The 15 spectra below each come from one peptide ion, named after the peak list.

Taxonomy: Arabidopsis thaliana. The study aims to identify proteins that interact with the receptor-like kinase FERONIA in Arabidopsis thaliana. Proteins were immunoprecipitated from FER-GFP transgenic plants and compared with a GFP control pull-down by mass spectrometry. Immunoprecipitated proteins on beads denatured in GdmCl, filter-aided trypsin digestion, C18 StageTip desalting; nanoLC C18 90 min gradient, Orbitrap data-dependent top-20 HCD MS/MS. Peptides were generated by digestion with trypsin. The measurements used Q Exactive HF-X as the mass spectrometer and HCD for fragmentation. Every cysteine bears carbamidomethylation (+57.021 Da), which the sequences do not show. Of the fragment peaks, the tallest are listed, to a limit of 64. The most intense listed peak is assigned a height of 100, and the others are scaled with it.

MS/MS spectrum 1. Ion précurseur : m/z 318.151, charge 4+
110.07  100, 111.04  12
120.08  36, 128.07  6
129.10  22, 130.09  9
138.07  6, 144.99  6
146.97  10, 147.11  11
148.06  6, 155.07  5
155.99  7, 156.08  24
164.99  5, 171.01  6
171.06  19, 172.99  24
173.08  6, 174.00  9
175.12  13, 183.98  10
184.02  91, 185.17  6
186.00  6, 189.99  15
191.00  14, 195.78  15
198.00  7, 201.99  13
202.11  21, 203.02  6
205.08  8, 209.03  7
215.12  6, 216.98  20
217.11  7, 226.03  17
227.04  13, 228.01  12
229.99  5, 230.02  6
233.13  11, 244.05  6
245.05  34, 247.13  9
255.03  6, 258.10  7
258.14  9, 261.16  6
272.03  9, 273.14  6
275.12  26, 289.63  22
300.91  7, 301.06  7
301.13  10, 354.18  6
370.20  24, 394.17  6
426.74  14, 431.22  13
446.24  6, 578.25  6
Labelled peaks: 147.11 -> y1 +K; 275.12 -> b2 +HH; 138.07 -> b2++; 431.22 -> b4 +GV; 578.25 -> b5 +M(+15.99); 289.63 -> b5++; 129.10 -> y1-H2O; 130.09 -> y1-NH3; 258.14 -> y2-NH3; 110.07 -> imm H
Match: HHGVM(+15.99)VGM(+15.99)NQK (confidence 90%)
Mods: oxidation on M5 and oxidation on M8
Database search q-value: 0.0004
Residues whose order the peaks leave open: G3-V4, V6-Q10

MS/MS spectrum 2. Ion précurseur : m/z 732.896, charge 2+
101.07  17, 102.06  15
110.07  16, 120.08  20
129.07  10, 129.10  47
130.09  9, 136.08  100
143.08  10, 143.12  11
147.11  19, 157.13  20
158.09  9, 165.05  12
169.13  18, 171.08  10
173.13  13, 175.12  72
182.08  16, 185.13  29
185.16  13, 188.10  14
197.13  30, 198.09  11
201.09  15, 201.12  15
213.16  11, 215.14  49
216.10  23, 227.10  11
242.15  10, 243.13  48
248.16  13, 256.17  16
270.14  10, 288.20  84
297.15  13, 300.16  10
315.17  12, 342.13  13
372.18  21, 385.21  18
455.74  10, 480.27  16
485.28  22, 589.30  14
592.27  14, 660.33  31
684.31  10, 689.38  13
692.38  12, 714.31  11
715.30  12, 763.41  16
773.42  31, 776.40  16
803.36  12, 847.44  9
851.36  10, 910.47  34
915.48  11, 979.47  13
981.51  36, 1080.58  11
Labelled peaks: 175.12 -> y1 +R; 288.20 -> y2 +L; 589.30 -> y5 +GED; 660.33 -> y6 +A; 773.42 -> y7 +L; 910.47 -> y8 +H; 455.74 -> y8++; 981.51 -> y9 +A; 1080.58 -> y10 +V; 185.13 -> b2 +AL; 256.17 -> b3 +A; 385.21 -> b4 +E; 158.09 -> y1-NH3; 157.13 -> a2; 242.15 -> int(LAG); 300.16 -> int(AEV); 102.06 -> imm E; 110.07 -> imm H
Match: ALAEVAHLAGEDLR (confidence 99%)
Mods: none
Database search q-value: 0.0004
Residues whose order the peaks leave open: A1-L2, G10-D12

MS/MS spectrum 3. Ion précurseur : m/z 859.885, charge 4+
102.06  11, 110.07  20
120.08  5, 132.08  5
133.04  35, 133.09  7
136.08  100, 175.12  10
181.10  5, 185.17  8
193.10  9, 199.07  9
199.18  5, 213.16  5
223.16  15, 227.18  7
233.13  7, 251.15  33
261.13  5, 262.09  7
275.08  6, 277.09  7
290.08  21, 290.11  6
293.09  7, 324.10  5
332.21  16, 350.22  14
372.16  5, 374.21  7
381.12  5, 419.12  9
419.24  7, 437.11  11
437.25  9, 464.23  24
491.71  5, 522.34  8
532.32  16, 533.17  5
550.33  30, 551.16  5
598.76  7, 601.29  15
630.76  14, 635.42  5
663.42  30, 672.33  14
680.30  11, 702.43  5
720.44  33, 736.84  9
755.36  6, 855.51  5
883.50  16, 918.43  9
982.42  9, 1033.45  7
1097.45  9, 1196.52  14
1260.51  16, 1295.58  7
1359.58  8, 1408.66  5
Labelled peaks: 175.12 -> y1 +R; 464.23 -> y4 +GTM; 601.29 -> y5 +H; 672.33 -> y6 +A; 982.42 -> y8 +YM(+15.99); 491.71 -> y8++; 1097.45 -> y9 +D; 1260.51 -> y10 +Y; 630.76 -> y10++; 1359.58 -> y11 +V; 680.30 -> y11++; 736.84 -> y12++ +L; 251.15 -> b2 +HL; 350.22 -> b3 +V; 437.25 -> b4 +S; 550.33 -> b5 +L; 663.42 -> b6 +I; 720.44 -> b7 +G; 883.50 -> b8 +Y; 755.36 -> y7-CH4SO; 918.43 -> y8-CH4SO; 1033.45 -> y9-CH4SO; 1196.52 -> y10-CH4SO; 598.76 -> y10-CH4SO++; 1295.58 -> y11-CH4SO; 1408.66 -> y12-CH4SO; 419.24 -> b4-H2O; 532.32 -> b5-H2O; 702.43 -> b7-H2O; 223.16 -> a2; 522.34 -> a5; 635.42 -> a6; 855.51 -> a8; 185.17 -> int(LV-CO); 199.18 -> int(LI-CO); 213.16 -> int(LV); 227.18 -> int(LI); 233.13 -> int(M(+15.99)I-CO); 261.13 -> int(M(+15.99)I); 262.09 -> int(CE-CO); 275.08 -> int(NC); 277.09 -> int(EM(+15.99)); 290.08 -> int(CE); 324.10 -> int(YC); 374.21 -> int(M(+15.99)IL); 381.12 -> int(GYC); 419.12 -> int(CEE); 437.11 -> int(CEM(+15.99)); 533.17 -> int(CEEN); 551.16 -> int(NCEM(+15.99)); 102.06 -> imm E; 110.07 -> imm H; 133.04 -> imm C(cam); 136.08 -> imm Y
Match: HLVSLIGYCEENCEM(+15.99)ILVYDYM(+15.99)AHGTMR (confidence 99%)
Mods: oxidation on M15 and oxidation on M22
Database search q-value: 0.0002
Residues whose order the peaks leave open: H1-L2, C9-I16, Y21-M22, G25-M27

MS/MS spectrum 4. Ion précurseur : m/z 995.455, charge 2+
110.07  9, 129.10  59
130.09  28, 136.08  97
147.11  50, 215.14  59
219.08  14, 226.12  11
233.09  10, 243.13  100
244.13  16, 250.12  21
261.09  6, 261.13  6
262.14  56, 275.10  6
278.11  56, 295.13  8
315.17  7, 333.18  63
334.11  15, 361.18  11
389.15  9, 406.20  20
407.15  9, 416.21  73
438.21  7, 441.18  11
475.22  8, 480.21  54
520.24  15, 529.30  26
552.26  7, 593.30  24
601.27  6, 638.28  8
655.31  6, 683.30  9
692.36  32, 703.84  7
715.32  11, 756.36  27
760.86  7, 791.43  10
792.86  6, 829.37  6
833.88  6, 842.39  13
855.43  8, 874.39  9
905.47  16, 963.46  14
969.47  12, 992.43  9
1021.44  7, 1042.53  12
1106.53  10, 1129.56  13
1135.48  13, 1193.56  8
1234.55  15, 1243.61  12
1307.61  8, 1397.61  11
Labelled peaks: 147.11 -> y1 +K; 262.14 -> y2 +D; 333.18 -> y3 +A; 480.21 -> y4 +M(+15.99); 593.30 -> y5 +I; 756.36 -> y6 +Y; 855.43 -> y7 +V; 969.47 -> y8 +N; 1106.53 -> y9 +H; 1193.56 -> y10 +S; 1307.61 -> y11 +N; 792.86 -> y13++ +NY; 874.39 -> y14++ +Y; 243.13 -> b2 +LE; 406.20 -> b3 +Y; 520.24 -> b4 +N; 683.30 -> b5 +Y; 1021.44 -> b8 +NSH; 1135.48 -> b9 +N; 1234.55 -> b10 +V; 1397.61 -> b11 +Y; 829.37 -> b13++ +IM(+15.99); 129.10 -> y1-H2O; 130.09 -> y1-NH3; 244.13 -> y2-H2O; 315.17 -> y3-H2O; 416.21 -> y4-CH4SO; 529.30 -> y5-CH4SO; 692.36 -> y6-CH4SO; 791.43 -> y7-CH4SO; 905.47 -> y8-CH4SO; 1042.53 -> y9-CH4SO; 1129.56 -> y10-CH4SO; 1243.61 -> y11-CH4SO; 760.86 -> y13-CH4SO++; 842.39 -> y14-CH4SO++; 215.14 -> a2; 655.31 -> a5; 963.46 -> precursor-CH4SO++; 219.08 -> int(M(+15.99)A); 250.12 -> int(YN-CO); 261.13 -> int(IM(+15.99)); 278.11 -> int(YN); 334.11 -> int(M(+15.99)AD); 438.21 -> int(SHNV); 441.18 -> int(YNY); 110.07 -> imm H; 136.08 -> imm Y
Match: LEYNYNSHNVYIM(+15.99)ADK (confidence 99%)
Mods: oxidation on M13
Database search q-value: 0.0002
Taxon: Aequorea victoria
Residues whose order the peaks leave open: L1-E2

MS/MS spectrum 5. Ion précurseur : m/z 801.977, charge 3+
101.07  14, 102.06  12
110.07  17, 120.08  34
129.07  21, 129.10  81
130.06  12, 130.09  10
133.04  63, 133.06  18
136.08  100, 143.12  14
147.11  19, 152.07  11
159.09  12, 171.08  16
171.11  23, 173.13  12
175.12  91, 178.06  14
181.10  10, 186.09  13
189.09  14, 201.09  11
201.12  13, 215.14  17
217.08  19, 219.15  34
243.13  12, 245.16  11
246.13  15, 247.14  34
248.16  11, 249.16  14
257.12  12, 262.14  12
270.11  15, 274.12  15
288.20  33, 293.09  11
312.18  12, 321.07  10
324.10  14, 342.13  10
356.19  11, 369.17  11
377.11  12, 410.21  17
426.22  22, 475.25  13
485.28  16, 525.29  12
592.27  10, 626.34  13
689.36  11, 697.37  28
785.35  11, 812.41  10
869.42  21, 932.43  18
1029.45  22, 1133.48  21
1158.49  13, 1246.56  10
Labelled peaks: 175.12 -> y1 +R; 312.18 -> y2 +H; 426.22 -> y3 +N; 525.29 -> y4 +V; 626.34 -> y5 +T; 697.37 -> y6 +A; 812.41 -> y7 +D; 869.42 -> y8 +G; 1029.45 -> y9 +C; 1158.49 -> y10 +E; 217.08 -> b2 +TD; 377.11 -> b3 +C; 189.09 -> a2; 102.06 -> imm E; 110.07 -> imm H; 133.04 -> imm C(cam); 136.08 -> imm Y; 159.09 -> imm W
Match: TDCCSWYCLECGDATVNHR (confidence 99%)
Mods: only the fixed ones
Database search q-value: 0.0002
Residues whose order the peaks leave open: T1-D2, C4-L9

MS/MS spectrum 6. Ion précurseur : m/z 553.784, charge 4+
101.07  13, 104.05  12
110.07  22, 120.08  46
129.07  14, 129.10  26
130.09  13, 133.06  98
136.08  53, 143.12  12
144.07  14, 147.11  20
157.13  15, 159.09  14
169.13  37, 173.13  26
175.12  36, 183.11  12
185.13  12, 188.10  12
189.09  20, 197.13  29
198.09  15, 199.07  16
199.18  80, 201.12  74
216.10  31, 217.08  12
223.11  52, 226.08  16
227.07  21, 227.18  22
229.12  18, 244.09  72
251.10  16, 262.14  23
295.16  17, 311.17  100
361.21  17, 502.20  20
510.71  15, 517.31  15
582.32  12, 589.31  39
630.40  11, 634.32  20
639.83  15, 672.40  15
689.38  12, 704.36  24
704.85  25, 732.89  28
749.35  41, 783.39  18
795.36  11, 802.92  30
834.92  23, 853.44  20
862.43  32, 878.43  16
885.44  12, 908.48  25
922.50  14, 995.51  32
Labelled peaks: 175.12 -> y1 +R; 589.31 -> y5; 295.16 -> y5++; 783.39 -> y7 +GH; 689.38 -> y12++; 732.89 -> y13++ +S; 834.92 -> y15++ +GM(+15.99); 885.44 -> y16++ +T; 227.18 -> b2 +LL; 802.92 -> y15-CH4SO++; 853.44 -> y16-CH4SO++; 199.18 -> a2; 104.05 -> imm M; 110.07 -> imm H; 136.08 -> imm Y
Match: LLDTTGM(+15.99)SLLRPDGHPGPYR (confidence 90%)
Mods: oxidation on M7
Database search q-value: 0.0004
Residues whose order the peaks leave open: D3-T4, G6-M7, L9-D13, G14-H15, P16-Y19

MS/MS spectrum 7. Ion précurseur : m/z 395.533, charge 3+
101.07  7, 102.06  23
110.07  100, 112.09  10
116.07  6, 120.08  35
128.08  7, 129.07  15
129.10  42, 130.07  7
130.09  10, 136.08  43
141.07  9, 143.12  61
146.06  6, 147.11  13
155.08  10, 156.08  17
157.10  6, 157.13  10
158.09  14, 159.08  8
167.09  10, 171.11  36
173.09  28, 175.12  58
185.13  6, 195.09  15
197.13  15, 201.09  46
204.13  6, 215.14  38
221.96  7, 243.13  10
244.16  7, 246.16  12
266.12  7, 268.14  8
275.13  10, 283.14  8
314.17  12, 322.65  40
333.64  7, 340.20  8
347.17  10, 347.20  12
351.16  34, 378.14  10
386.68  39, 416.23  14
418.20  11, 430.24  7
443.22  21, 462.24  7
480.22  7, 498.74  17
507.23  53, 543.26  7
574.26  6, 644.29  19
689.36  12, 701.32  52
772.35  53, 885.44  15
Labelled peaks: 175.12 -> y1 +R; 246.16 -> y2 +A; 347.20 -> y3 +T; 507.23 -> y4 +C; 644.29 -> y5 +H; 322.65 -> y5++; 701.32 -> y6 +G; 351.16 -> y6++; 772.35 -> y7 +A; 386.68 -> y7++; 885.44 -> y8 +L; 443.22 -> y8++; 543.26 -> y10++ +AE; 171.11 -> b2 +VA; 158.09 -> y1-NH3; 498.74 -> y9-H2O++; 143.12 -> a2; 101.07 -> int(AG-CO); 129.07 -> int(AG); 155.08 -> int(TA-H2O); 157.13 -> int(LA-CO); 167.09 -> int(GH-CO); 173.09 -> int(TA); 185.13 -> int(LA); 195.09 -> int(GH); 201.09 -> int(AE); 215.14 -> int(EL-CO); 243.13 -> int(EL); 266.12 -> int(AGH); 314.17 -> int(AEL); 102.06 -> imm E; 110.07 -> imm H; 112.09 -> imm R-NH3
Match: VAELAGHCTAR (confidence 99%)
Mods: only the fixed ones
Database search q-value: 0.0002
Residues whose order the peaks leave open: none

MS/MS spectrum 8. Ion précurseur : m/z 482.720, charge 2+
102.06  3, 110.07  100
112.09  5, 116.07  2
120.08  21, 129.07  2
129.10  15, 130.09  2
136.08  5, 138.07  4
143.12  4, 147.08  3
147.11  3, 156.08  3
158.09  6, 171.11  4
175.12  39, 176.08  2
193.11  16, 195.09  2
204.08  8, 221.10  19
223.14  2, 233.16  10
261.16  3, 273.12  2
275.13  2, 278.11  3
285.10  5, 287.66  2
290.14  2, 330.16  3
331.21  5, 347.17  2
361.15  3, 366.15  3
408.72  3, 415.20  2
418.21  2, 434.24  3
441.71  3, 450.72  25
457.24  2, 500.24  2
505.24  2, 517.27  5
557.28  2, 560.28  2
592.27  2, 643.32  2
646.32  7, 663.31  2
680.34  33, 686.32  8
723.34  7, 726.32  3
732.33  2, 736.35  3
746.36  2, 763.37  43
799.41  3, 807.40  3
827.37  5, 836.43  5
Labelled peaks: 175.12 -> y1 +R; 290.14 -> y2 +D; 517.27 -> y4 +NL; 680.34 -> y5 +Y; 827.37 -> y6 +M(+15.99); 285.10 -> b2 +HM(+15.99); 158.09 -> y1-NH3; 273.12 -> y2-NH3; 500.24 -> y4-NH3; 663.31 -> y5-NH3; 763.37 -> y6-CH4SO; 221.10 -> b2-CH4SO; 726.32 -> b6-CH4SO; 450.72 -> precursor-CH4SO++; 278.11 -> int(YN); 110.07 -> imm H; 112.09 -> imm R-NH3; 136.08 -> imm Y
Match: HM(+15.99)YNLDR (confidence 99%)
Mods: oxidation on M2
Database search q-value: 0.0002
Residues whose order the peaks leave open: N4-L5

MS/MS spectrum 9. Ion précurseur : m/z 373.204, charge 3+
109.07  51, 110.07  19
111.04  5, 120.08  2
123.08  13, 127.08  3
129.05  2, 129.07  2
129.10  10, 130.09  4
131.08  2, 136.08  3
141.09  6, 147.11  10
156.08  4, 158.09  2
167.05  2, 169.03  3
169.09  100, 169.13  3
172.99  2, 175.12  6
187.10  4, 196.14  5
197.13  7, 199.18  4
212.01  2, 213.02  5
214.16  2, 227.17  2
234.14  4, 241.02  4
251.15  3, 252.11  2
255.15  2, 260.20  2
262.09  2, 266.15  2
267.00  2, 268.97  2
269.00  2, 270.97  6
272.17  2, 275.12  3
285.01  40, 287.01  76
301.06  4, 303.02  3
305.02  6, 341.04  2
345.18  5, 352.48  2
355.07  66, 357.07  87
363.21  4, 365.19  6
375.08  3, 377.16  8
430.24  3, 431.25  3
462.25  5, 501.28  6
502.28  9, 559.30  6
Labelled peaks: 147.11 -> y1 +K; 234.14 -> y2 +S; 251.15 -> b2 +IH; 365.19 -> b3 +N; 462.25 -> b4 +P; 129.10 -> y1-H2O; 130.09 -> y1-NH3; 345.18 -> y3-H2O; 559.30 -> precursor++; 110.07 -> imm H
Match: IHNPPPVESK (confidence 90%)
Mods: none
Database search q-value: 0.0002
Taxon: Arabidopsis thaliana
Residues whose order the peaks leave open: I1-H2, P5-E8

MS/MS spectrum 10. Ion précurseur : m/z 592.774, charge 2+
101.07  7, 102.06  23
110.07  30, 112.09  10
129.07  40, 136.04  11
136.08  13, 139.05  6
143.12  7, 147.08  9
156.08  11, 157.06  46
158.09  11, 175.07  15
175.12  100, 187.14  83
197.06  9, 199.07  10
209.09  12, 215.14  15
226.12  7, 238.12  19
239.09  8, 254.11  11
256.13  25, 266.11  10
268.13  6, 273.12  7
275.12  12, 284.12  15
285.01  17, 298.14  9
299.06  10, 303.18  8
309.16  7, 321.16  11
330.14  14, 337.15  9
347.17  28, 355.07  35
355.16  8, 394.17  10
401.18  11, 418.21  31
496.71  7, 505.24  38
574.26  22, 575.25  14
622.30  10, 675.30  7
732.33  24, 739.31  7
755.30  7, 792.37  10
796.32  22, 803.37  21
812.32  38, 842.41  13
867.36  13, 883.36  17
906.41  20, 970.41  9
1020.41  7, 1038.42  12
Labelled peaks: 175.12 -> y1 +R; 622.30 -> y5; 970.41 -> y8 +NSM(+15.99); 215.14 -> b2 +TI; 158.09 -> y1-NH3; 792.37 -> y7-CH4SO; 906.41 -> y8-CH4SO; 187.14 -> a2; 101.07 -> imm Q; 112.09 -> imm R-NH3
Match: TINSM(+15.99)AQM(+15.99)TR (confidence 90%)
Mods: oxidation on M5 and oxidation on M8
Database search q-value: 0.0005
Residues whose order the peaks leave open: T1-I2, N3-M5, A6-T9

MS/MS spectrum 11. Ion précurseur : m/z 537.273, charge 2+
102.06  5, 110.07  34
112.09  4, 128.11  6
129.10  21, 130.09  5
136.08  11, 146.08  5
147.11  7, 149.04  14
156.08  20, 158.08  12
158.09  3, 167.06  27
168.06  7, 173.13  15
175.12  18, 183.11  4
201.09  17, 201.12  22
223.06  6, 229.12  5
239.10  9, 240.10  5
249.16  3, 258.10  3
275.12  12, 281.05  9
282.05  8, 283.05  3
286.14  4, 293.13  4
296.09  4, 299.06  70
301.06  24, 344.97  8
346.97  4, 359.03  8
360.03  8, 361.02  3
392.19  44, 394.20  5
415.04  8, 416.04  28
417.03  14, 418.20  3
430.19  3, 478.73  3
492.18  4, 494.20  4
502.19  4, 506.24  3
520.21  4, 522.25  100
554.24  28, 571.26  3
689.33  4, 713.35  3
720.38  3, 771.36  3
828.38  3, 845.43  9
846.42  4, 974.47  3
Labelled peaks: 147.11 -> y1 +K; 689.33 -> y5; 845.43 -> y7 +GV; 974.47 -> y8 +E; 229.12 -> b2 +VE; 286.14 -> b3 +G; 129.10 -> y1-H2O; 130.09 -> y1-NH3; 478.73 -> y8-H2O++; 201.12 -> a2; 102.06 -> imm E; 110.07 -> imm H; 136.08 -> imm Y
Match: VEGVNHYQK (confidence 90%)
Mods: none
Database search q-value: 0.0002
Residues whose order the peaks leave open: N5-Q8

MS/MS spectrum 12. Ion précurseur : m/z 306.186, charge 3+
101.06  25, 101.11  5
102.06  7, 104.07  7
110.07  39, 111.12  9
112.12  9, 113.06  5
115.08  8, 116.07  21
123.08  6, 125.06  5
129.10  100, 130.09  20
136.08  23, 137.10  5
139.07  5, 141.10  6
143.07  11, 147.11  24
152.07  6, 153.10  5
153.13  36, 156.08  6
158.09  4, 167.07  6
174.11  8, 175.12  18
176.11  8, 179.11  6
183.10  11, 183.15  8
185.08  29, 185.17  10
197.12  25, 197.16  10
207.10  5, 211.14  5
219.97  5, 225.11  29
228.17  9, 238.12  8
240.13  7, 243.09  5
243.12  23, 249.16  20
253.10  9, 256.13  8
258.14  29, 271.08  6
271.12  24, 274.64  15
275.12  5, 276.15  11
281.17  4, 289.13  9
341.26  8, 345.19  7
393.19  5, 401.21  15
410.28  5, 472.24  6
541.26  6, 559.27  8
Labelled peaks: 147.11 -> y1 +K; 276.15 -> y2 +E; 228.17 -> b2 +KV; 341.26 -> b3 +L; 129.10 -> y1-H2O; 130.09 -> y1-NH3; 258.14 -> y2-H2O; 472.24 -> y4-NH3; 559.27 -> y5-NH3; 211.14 -> b2-NH3; 410.28 -> b4-H2O; 101.11 -> a1; 102.06 -> imm E
Match: KVLSNVEK (confidence 95%)
Mods: none
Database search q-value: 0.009
Taxon: Arabidopsis thaliana
Residues whose order the peaks leave open: K1-V2, S4-V6

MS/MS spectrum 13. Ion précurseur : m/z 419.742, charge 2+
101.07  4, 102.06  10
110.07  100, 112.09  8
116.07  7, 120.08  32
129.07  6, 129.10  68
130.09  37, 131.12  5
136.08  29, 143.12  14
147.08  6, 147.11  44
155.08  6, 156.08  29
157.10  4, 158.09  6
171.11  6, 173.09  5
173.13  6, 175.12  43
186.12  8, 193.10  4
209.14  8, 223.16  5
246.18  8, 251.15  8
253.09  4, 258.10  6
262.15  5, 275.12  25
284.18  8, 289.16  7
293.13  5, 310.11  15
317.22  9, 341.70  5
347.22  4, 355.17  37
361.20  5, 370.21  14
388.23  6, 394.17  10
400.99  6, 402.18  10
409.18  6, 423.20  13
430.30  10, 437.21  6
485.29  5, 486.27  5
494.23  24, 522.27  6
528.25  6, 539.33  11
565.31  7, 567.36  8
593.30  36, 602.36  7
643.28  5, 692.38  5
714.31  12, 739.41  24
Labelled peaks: 147.11 -> y1 +K; 246.18 -> y2 +V; 317.22 -> y3 +A; 430.30 -> y4 +L; 567.36 -> y5 +H; 284.18 -> y5++; 341.70 -> y6++ +D; 739.41 -> y7 +G; 370.21 -> y7++; 157.10 -> b2 +VG; 409.18 -> b4 +DH; 522.27 -> b5 +L; 593.30 -> b6 +A; 692.38 -> b7 +V; 130.09 -> y1-NH3; 361.20 -> y7-H2O++; 129.10 -> a2; 565.31 -> a6; 143.12 -> int(AV-CO); 171.11 -> int(AV); 223.16 -> int(HL-CO); 251.15 -> int(HL); 253.09 -> int(DH); 310.11 -> int(GDH); 423.20 -> int(GDHL); 437.21 -> int(DHLA); 110.07 -> imm H
Match: VGDHLAVK (confidence 99%)
Mods: none
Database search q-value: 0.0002
Residues whose order the peaks leave open: none

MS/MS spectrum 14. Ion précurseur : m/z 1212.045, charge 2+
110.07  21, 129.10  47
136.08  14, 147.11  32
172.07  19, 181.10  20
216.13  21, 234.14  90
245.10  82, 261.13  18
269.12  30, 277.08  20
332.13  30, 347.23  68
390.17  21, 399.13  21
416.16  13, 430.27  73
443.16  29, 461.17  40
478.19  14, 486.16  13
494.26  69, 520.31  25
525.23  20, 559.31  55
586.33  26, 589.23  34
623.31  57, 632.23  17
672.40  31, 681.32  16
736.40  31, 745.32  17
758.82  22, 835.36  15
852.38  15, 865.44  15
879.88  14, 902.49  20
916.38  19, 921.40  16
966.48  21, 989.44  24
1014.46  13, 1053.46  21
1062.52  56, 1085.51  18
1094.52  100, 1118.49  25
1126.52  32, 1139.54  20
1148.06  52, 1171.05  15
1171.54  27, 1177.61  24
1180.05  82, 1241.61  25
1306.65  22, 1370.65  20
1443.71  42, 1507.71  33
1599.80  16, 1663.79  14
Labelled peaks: 147.11 -> y1 +K; 234.14 -> y2 +S; 347.23 -> y3 +L; 494.26 -> y4 +M(+15.99); 623.31 -> y5 +E; 865.44 -> y7 +EI; 966.48 -> y8 +T; 1241.61 -> y10 +FQ; 1370.65 -> y11 +E; 1507.71 -> y12 +H; 1663.79 -> y14 +GV; 1126.52 -> y19++; 172.07 -> b2 +GN; 269.12 -> b3 +P; 416.16 -> b4 +M(+15.99); 632.23 -> b6 +SE; 916.38 -> b9 +QGV; 129.10 -> y1-H2O; 216.13 -> y2-H2O; 430.27 -> y4-CH4SO; 559.31 -> y5-CH4SO; 672.40 -> y6-CH4SO; 902.49 -> y8-CH4SO; 1177.61 -> y10-CH4SO; 1306.65 -> y11-CH4SO; 1443.71 -> y12-CH4SO; 1599.80 -> y14-CH4SO; 1094.52 -> y19-CH4SO++; 399.13 -> b4-NH3; 486.16 -> b5-NH3; 852.38 -> b9-CH4SO; 989.44 -> b10-CH4SO; 1118.49 -> b11-CH4SO; 835.36 -> b15-H2O++; 1180.05 -> precursor-CH4SO++; 245.10 -> int(PM(+15.99)); 261.13 -> int(M(+15.99)L); 277.08 -> int(EM(+15.99)); 332.13 -> int(PM(+15.99)S); 390.17 -> int(IEM(+15.99)); 461.17 -> int(PM(+15.99)SE); 589.23 -> int(PM(+15.99)SEQ); 110.07 -> imm H
Match: GNPM(+15.99)SEQGVHEFQTEIEM(+15.99)LSK (confidence 98%)
Mods: oxidation on M4 and oxidation on M18
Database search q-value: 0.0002
Residues whose order the peaks leave open: G1-N2, S5-E6, G8-V9, F12-Q13, E15-I16

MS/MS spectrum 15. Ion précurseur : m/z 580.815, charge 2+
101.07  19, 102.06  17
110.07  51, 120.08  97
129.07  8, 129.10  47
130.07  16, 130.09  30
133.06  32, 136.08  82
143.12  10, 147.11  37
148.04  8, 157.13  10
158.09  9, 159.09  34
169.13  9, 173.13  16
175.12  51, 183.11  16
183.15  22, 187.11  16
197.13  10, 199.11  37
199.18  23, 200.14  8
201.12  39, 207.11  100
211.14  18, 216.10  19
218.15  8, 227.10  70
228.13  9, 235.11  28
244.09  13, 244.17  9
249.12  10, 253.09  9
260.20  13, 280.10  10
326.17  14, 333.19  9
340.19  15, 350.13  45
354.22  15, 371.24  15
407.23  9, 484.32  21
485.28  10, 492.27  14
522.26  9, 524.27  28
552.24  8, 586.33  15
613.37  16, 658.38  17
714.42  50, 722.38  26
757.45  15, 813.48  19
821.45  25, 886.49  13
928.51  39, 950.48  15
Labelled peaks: 147.11 -> y1 +K; 260.20 -> y2 +L; 407.23 -> y3 +M(+15.99); 522.26 -> y4 +D; 722.38 -> y6 +SL; 821.45 -> y7 +V; 950.48 -> y8 +E; 524.27 -> y9++ +P; 211.14 -> b2 +LP; 340.19 -> b3 +E; 129.10 -> y1-H2O; 130.09 -> y1-NH3; 658.38 -> y6-CH4SO; 757.45 -> y7-CH4SO; 886.49 -> y8-CH4SO; 492.27 -> y9-CH4SO++; 183.15 -> a2; 102.06 -> imm E
Match: LPEVSLDM(+15.99)LK (confidence 99%)
Mods: oxidation on M8
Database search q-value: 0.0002
Taxon: Arabidopsis thaliana
Residues whose order the peaks leave open: S5-L6